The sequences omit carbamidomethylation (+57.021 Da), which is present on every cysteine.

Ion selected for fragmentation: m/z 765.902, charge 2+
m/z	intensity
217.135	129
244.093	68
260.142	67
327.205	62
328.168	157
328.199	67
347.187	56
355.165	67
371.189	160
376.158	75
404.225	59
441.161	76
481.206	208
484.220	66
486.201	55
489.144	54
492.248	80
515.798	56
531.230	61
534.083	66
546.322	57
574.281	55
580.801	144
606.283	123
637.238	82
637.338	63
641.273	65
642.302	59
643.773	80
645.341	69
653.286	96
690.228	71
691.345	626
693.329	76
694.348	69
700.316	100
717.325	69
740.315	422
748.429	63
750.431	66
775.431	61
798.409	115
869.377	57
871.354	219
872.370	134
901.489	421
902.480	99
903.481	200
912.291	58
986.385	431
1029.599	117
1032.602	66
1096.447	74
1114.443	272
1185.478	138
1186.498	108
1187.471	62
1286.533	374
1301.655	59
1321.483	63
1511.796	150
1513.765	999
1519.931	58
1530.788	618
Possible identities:
1. QLEMKPLPISCSK - 90%
Cleavages seen: 5 of 12 | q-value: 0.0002 | Source protein: Sperm-associated microtubule inner protein 4 (Spmip4, Q9D5Y0) | Position in protein: 444-456 | Taxon: Mus musculus | Stretches of unproven order: Q1-L2, M4-K5, P6-L7, P8-I9, S10-K13
Ions assigned:
481.206 → y4
691.345 → y6
901.489 → y8
580.801 → y10++
645.341 → y11++
371.189 → b3
376.158 → y3-H2O
484.220 → b4-H2O
1032.602 → b9-H2O

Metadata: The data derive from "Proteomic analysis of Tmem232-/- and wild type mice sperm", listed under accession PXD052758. The biological source of the sample is Mus musculus. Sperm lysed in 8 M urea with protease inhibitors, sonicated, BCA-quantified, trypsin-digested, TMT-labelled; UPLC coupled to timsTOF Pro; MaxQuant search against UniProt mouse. Conditions of this sample: material: sperm from caudal epididymis; time: 8 weeks old; multiplexed genotypes: Tmem232 knockout and wild type. The proteins were cleaved with trypsin. Source instrument: timsTOF Pro. The software merged each recognised isotope cluster into one peak at charge 1.